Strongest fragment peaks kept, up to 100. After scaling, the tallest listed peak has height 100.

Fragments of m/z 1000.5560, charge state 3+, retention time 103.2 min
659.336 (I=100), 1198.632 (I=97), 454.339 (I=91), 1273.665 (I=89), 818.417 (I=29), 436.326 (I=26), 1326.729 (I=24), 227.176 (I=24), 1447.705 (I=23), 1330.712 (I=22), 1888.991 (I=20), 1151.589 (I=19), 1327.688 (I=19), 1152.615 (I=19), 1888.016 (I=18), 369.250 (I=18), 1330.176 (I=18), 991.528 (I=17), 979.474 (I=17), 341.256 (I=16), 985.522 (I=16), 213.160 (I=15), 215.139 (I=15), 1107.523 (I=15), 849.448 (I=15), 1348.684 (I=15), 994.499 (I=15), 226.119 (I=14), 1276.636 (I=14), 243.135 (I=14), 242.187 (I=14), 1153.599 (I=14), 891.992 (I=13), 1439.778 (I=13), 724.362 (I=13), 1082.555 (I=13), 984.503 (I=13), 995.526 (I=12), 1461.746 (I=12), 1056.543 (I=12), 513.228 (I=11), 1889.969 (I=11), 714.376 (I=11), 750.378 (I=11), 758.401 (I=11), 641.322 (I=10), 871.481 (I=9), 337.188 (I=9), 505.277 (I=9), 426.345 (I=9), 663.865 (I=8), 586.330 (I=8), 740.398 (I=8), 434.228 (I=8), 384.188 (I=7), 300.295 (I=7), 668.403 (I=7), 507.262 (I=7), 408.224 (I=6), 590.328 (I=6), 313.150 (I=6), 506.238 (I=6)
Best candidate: LVKLPFFNMLDELLKPTELVPQSAEK, 90%
Mods: none | Elemental formula: C140H227N31O39S | Theoretical neutral mass: 2998.6453 Da | Precursor error: +0.3 ppm | Explained intensity: 56% | Source protein: E3 SUMO-protein ligase PIAS4 (Pias4, Q9JM05) | Position in protein: 126-151 | Observed mass: 2998.646 Da
Ion assignments:
| m/z | ion |
|---|---|
| 659.336 | y6 |
| 1198.632 | y11 |
| 454.339 | b4 |
| 1273.665 | y22(2+) |
| 436.326 | b4-18 |
| 1326.729 | y12 |
| 227.176 | int LL |
| 1151.589 | y20(2+) |
| 341.256 | b3 |
| 213.160 | b2 |
| 215.139 | int EL-28 |
| 226.119 | int PQ |
| 243.135 | int EL |
| 242.187 | int KL |
| 513.228 | int PQSAE |
| 758.401 | y7 |
| 641.322 | y6-18 |
| 871.481 | y8 |
| 426.345 | a4 |
| 663.865 | y12(2+) |
| 740.398 | y7-18 |
| 434.228 | y4 |
| 384.188 | int PQSA |
| 313.150 | int PQS |
| 506.238 | int PFFN |

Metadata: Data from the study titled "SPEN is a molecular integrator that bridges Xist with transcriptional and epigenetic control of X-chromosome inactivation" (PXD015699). Source species: Mus musculus. The sample: material: nuclear extract; extract: GFP-trap immunoprecipitate. Digestion of the proteins employed trypsin. The mass spectrometer used was Q Exactive HF-X, with HCD as the fragmentation method.